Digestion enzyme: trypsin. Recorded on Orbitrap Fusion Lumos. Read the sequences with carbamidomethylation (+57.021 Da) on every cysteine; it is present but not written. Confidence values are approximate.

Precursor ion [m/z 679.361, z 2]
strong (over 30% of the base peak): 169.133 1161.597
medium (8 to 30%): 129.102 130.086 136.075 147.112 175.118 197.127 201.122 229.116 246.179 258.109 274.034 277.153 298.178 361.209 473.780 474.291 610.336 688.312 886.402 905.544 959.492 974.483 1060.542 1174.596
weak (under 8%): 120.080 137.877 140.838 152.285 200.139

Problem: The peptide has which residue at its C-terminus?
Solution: Lysine (K).

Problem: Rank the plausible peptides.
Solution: PVTTEEQVLDVK
Match probability: 99%

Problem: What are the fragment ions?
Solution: 129.102 y1-H2O, 130.086 y1-NH3, 147.112 y1, 169.133 a2, 197.127 b2, 201.122 internal VT, 229.116 internal LD, 246.179 y2, 258.109 internal EQ, 298.178 b3, 361.209 y3, 474.291 y4, 959.492 y8, 1060.542 y9, 1161.597 y10

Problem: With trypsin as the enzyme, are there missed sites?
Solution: Count: 0.